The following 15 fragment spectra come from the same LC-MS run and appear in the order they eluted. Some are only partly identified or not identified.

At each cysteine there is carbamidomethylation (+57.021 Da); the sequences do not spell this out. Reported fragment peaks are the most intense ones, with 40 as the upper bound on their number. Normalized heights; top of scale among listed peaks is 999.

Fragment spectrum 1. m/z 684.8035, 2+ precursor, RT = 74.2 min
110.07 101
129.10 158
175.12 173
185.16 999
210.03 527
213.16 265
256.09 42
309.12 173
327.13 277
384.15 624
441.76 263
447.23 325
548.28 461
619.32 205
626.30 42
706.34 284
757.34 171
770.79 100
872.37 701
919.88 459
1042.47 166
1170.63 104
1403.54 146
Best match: AN(-nh3)SAGIDMANEHR
ID confidence: favoured
Peak identities:
ion	m/z
y1	175.12
y5	626.30
y6	757.34
y7	872.37
y9	1042.47
b3	256.09
b4	327.13
b5	384.15
b4-H2O	309.12
imm. H	110.07

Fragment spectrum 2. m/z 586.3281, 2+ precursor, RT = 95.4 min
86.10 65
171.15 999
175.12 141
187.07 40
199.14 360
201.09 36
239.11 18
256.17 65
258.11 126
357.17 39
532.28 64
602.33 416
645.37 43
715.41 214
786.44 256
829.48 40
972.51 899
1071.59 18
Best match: VVGEAIGQIER via the M+1 peak
ID confidence: secure
Mods: none
Matched intensity: 96%
Organism: Pseudomonas putida
Peak identities:
ion	m/z
y1	175.12
y5	602.33
y6	715.41
y7	786.44
y9	972.51
y10	1071.59
b2	199.14
b3	256.17
a2	171.15
GE internal	187.07
EA internal	201.09
GEA internal	258.11
VGEA internal	357.17
imm. L/I	86.10

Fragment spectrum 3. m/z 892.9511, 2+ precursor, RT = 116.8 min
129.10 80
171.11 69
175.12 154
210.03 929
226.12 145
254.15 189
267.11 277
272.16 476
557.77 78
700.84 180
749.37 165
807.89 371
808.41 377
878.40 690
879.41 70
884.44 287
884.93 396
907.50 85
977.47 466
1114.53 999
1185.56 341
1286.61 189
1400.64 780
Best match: GITINTAHVEYNSN(-nh3)IR
ID confidence: outside chance
Next best: GITINTAHVEYN(-nh3)SNIR, outside chance
Peak identities, assuming the first:
ion	m/z
y1	175.12
y6	749.37
y7	878.40
y8	977.47
y9	1114.53
y9++	557.77
y10	1185.56
y11	1286.61
y12	1400.64
y14++	807.89
b2	171.11
b3	272.16
b9	907.50
b13++	700.84
b3-H2O	254.15
precursor-NH3++	884.44
precursor-NH3++ iso1	884.93

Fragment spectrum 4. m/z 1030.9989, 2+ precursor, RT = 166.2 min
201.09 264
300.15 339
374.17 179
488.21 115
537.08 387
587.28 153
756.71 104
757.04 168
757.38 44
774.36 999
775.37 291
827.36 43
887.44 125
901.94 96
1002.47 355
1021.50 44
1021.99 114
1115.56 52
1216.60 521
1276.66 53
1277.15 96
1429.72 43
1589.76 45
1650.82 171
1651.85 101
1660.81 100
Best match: QEPFENVTIDIPEESQGK via the M+1 peak
ID confidence: probable
Mods: none
Matched intensity: 53%
Organism: Pseudomonas putida
Peak identities:
ion	m/z
y7	774.36
y8	887.44
y9	1002.47
y10	1115.56
y11	1216.60
y13	1429.72
y16++	901.94
EPF internal	374.17
PFEN internal	488.21
PFENV internal	587.28

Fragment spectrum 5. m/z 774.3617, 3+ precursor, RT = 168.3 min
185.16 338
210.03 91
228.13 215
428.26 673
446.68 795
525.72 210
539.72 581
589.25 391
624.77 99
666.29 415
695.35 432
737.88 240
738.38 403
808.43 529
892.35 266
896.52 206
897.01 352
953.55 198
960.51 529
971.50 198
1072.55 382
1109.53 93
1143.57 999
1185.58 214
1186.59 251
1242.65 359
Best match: ADEHSGSAHWVATYLFSQTGR via the M+1 peak
ID confidence: probable
Mods: none
Matched intensity: 58%
Organism: Pseudomonas putida
Peak identities:
ion	m/z
y6	695.35
y7	808.43
y8	971.50
y9	1072.55
y10	1143.57
y11	1242.65
b9	892.35
b9++	446.68
b10++	539.72
b11++	589.25
b12++	624.77
b13-H2O++	666.29

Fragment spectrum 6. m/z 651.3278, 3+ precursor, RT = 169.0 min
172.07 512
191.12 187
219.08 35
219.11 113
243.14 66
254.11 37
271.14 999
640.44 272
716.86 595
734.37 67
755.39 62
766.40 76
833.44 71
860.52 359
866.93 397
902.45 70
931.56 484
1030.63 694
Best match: FASNVGETEADRLAMALR via the M+1 peak
ID confidence: uncertain
Peak identities:
ion	m/z
y13++	716.86
y14++	766.40
y16++	866.93
y17++	902.45
b2	219.11
a2	191.12
NVG internal	271.14

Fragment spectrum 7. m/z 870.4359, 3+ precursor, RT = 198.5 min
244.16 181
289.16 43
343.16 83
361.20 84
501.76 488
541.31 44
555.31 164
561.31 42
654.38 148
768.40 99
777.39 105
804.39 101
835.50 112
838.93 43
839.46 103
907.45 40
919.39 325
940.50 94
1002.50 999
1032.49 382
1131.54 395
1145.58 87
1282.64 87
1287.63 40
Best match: KAMDSYVTSLMVNDLTAHAANSLR via the M+1 peak
ID confidence: uncertain
Peak identities:
ion	m/z
y7	768.40
y8	839.46
y9	940.50
y12	1282.64
y17++	907.45

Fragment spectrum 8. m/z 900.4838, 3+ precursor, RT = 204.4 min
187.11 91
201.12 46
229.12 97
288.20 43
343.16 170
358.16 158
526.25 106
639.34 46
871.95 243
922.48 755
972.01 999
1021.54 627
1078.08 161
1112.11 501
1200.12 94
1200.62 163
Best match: SVLDELVVTNTVPLSAAAQACDRIR via the M+1 peak
ID confidence: probable
Mods: only the fixed ones
Matched intensity: 84%
Organism: Pseudomonas putida
Peak identities:
ion	m/z
y2	288.20
y16++	871.95
y17++	922.48
y18++	972.01
y19++	1021.54
y20++	1078.08
y22++	1200.12
b2	187.11
b5-H2O	526.25
b6-H2O	639.34
VT internal	201.12
LD internal	229.12
LDE internal	358.16
y22++ iso1	1200.62

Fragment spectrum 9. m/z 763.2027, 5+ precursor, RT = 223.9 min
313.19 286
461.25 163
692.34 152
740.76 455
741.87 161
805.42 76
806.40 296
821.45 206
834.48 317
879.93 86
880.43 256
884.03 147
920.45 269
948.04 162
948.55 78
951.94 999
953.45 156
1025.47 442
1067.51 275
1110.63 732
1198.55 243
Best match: AQIVAEYQQAAGDTGSPEVQVALLTANINKLQGHFK via the M+2 peak
ID confidence: uncertain
Next best: AQIVTDFQQAAGDTGSPEVQVALLTANINKLQGHFK via the M+2 peak, outside chance
Peak identities, assuming the first:
ion	m/z
y15++	834.48
y16++	884.03
y17++	948.04
y20++	1110.63
y20+++	740.76
b3	313.19

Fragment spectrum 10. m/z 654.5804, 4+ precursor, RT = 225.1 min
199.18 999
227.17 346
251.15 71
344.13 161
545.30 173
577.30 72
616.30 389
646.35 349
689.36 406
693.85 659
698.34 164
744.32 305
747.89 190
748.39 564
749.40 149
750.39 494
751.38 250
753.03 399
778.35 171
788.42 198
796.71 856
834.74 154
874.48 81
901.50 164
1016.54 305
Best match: ILMGLNDSNREAFHDLVNALERS via the M+1 peak
ID confidence: favoured
Peak identities:
ion	m/z
y6	689.36
y7	788.42
y8	901.50
y9	1016.54
y10++	577.30
y20+++	753.03
y21+++	796.71
b2	227.17
a2	199.18

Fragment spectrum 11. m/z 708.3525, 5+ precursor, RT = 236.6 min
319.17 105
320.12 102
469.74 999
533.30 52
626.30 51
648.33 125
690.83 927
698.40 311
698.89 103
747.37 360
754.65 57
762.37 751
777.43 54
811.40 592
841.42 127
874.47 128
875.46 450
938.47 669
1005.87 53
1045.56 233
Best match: TGRDAKDHEVAAELQLSLDDYYGILNDTLGSR via the M+2 peak
ID confidence: probable
Mods: none
Matched intensity: 58%
Organism: Pseudomonas putida
Peak identities:
ion	m/z
y3	319.17
y5	533.30
y6	648.33
y7	762.37
y8	875.46
y10	1045.56
b12++	626.30
b13++	690.83
b14++	747.37
b15++	811.40

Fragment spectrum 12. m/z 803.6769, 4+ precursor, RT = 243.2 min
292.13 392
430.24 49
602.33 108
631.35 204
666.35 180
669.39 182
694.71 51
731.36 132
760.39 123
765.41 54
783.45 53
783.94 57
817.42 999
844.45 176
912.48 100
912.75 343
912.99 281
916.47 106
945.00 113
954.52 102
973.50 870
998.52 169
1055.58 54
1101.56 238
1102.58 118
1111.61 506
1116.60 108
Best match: YRDSLDDLAHSLKTPLAVLQGVGESLQQR via the M+2 peak
ID confidence: probable
Mods: none
Matched intensity: 47%
Organism: Pseudomonas putida
Peak identities:
ion	m/z
y5	631.35
y6	760.39
y7	817.42
y8	916.47
y9	973.50
y10	1101.56
b18++	998.52
b21+++	765.41

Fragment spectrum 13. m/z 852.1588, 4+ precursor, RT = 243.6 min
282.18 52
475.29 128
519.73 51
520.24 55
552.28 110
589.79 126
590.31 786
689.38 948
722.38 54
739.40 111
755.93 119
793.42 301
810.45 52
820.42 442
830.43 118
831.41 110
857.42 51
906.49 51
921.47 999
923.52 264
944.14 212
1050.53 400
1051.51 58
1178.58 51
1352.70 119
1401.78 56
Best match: GLVNNAGLALGVDAAQNCSLDDWETMVDTNIK via the M+1 peak
ID confidence: probable
Mods: only the fixed ones
Matched intensity: 80%
Organism: Pseudomonas putida
Peak identities:
ion	m/z
y4	475.29
y5	590.31
y6	689.38
y7	820.42
y8	921.47
y9	1050.53
b8	739.40
b9	810.45
b10	923.52
b6-NH3	552.28
b8-NH3	722.38
b9-NH3	793.42
b10-NH3	906.49

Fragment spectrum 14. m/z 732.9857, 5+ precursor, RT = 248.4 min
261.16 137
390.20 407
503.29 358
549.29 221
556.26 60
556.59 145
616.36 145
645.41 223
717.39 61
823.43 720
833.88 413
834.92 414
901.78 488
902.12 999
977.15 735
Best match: IFELILPEPNRGDFEELPDYLREGLTVHFAK via the M+3 peak
ID confidence: probable
Mods: none
Matched intensity: 77%
Organism: Pseudomonas putida
Peak identities:
ion	m/z
y12++	717.39
y14++	823.43
y14+++	549.29
y23+++	901.78
y25+++	977.15
b2	261.16
b3	390.20
b4	503.29
b5	616.36
y23+++ iso1	902.12

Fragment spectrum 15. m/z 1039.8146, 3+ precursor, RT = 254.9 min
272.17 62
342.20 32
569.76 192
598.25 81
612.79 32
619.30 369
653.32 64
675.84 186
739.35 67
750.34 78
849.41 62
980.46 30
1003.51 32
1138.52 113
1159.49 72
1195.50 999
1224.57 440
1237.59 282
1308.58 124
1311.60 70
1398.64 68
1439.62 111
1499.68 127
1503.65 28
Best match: WLFDGPEGQEMVNITSSPFMVNTADAMK via the M+2 peak
ID confidence: probable
Mods: none
Matched intensity: 29%
Organism: Pseudomonas putida
Peak identities:
ion	m/z
y7	750.34
y8	849.41
y9	980.46
y11	1224.57
y11++	612.79
y12	1311.60
y13	1398.64
y14	1499.68
b10	1159.49
b13	1503.65
a2	272.17

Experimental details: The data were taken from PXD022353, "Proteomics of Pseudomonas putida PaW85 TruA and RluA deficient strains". The sample derives from Pseudomonas putida KT2440. The peptides come from proteins digested with trypsin. Run on LTQ Orbitrap XL.